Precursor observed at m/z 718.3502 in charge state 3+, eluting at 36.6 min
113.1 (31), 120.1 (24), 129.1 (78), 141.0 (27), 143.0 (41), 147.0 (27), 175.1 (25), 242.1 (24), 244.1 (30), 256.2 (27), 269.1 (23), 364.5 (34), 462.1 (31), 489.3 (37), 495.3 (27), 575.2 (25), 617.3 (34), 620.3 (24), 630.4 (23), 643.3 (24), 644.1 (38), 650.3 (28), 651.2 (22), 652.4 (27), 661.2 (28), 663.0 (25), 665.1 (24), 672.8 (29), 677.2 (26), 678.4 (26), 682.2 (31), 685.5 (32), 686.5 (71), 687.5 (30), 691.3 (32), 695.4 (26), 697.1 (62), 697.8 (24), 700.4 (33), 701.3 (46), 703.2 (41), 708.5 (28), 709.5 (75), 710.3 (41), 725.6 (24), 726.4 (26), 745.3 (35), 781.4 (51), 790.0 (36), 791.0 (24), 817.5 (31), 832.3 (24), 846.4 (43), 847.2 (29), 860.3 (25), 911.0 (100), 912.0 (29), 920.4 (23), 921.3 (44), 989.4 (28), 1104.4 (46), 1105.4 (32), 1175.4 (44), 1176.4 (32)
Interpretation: (cam)-M(ox)KEIQFQADEDQKNLSR
Confidence in the match: medium, 65%
Other contenders: M(ox)K(cam)EIQFQADEDQKNLSR - very low, 5%; something unlisted - very low, 30%
The fragments leave the site open.
Peak assignments (first sequence): 175.1 y1, 244.1 y2-18, 462.1 b3, 489.3 y4, 495.3 y8(2+), 575.2 b4, 617.3 y5, 643.3 y11-18(2+), 650.3 y16(3+), 652.4 y11(2+), 703.2 b5, 725.6 y12(2+), 745.3 y6, 790.0 y13(2+), 832.3 b6-18, 846.4 y14(2+), 860.3 y7, 911.0 y15(2+), 989.4 y8, 1104.4 y9, 1105.4 y9 isotope, 1175.4 y10, 1176.4 y10 isotope

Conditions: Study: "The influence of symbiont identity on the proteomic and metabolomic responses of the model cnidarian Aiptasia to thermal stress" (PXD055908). Source organism: Exaiptasia diaphana. Recorded for this sample: material: host tissue fraction (symbionts removed). Digestion was done with trypsin. The fragmentation method was HCD, and the measurements were made on Orbitrap Fusion Lumos. Fragment masses are of low resolution, good to about 0.5 m/z.